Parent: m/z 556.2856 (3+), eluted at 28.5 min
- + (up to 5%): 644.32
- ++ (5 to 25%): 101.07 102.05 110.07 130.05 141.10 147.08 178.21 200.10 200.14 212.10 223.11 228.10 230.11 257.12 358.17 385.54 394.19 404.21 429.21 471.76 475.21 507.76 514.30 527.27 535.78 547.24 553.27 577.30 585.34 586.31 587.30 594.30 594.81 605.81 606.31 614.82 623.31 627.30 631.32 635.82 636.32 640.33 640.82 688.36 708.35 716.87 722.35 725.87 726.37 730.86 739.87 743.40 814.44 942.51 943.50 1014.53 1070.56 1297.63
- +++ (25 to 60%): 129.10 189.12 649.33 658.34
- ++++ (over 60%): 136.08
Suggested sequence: AKDKAAGTAQQTGSYIG, firm
Mods: none
Calculated mass: 1665.8322 Da
Mass error: +1.7 ppm
Matched intensity: 60%
Source protein: Predicted protein (LOC123440157, F2CRD9)
Residues: 95-111
Fragment annotation:
mz,ion
189.12,y2
200.14,b2
514.30,b5
585.34,b6
743.40,b8
814.44,b9
942.51,b10
471.76,b10++
1070.56,b11
535.78,b11++
586.31,b12++
614.82,b13++
658.34,b14++
739.87,b15++
726.37,b8-NH3
527.27,b11-NH3++
577.30,b12-H2O++
605.81,b13-H2O++
606.31,b13-NH3++
1297.63,b14-H2O
649.33,b14-H2O++
730.86,b15-H2O++
200.10,internal AQ
212.10,internal QT-H2O
230.11,internal QT
257.12,internal QQ
358.17,internal QQT
429.21,internal TAQQ
101.07,imm. Q
136.08,imm. Y

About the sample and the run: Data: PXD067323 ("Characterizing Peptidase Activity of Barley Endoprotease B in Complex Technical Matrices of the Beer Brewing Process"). Species in the dataset: Hordeum vulgare subsp. vulgare and Komagataella phaffii. Digestion enzyme: none used. MS2 spectra: HCD, acquired on Orbitrap Fusion Lumos.